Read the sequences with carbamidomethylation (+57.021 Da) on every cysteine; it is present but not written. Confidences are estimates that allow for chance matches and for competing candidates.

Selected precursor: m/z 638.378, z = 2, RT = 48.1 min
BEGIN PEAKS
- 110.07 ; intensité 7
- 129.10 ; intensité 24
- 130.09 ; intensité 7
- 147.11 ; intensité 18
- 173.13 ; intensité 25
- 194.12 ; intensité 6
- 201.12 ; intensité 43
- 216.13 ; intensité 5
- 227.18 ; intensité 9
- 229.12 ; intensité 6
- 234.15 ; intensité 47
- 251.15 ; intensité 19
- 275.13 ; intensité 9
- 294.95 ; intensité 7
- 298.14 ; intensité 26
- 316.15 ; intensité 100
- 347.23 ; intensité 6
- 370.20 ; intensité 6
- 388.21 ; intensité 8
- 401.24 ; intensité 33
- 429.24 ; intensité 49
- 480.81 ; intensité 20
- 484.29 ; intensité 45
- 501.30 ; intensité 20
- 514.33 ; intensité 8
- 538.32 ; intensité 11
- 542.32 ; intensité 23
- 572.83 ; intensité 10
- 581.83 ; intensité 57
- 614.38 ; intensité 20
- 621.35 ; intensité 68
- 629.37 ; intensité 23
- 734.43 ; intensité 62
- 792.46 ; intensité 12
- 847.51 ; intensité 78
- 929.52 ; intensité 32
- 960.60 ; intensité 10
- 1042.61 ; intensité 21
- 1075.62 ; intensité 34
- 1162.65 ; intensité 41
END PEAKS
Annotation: 316.15 b3 | 847.51 y7 | 621.35 y5 | 734.43 y6 | 581.83 y10 2+ | 429.24 b4 | 234.15 y2 | 484.29 y4 | 201.12 b2 | 1162.65 y10 | 1075.62 y9 | 401.24 a4 | 929.52 b8 | 298.14 b3-H2O | 173.13 a2 | 129.10 y1-H2O | 542.32 b5 | 629.37 parent-H2O 2+ | 1042.61 b9 | 480.81 y8 2+ | 501.30 internal-LLHH | 251.15 internal-LH | 147.11 y1 | 792.46 b7 | 538.32 y9 2+ | 960.60 y8 | 572.83 y10-H2O 2+ | 275.13 internal-HH | 227.18 internal-IL | 388.21 internal-LHH | 130.09 y1-NH3 | 110.07 imm(H) | 347.23 y3 | 229.12 internal-DI | 216.13 y2-H2O
Assignment: ISDILLHHLSK
Confidence in the match: high
Chemical formula: C58H98N16O16 | Bond coverage: 10 of 10 | Precursor neutral mass: 1274.741 Da

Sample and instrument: Species sampled: Homo sapiens. Note that fragmentation was by HCD.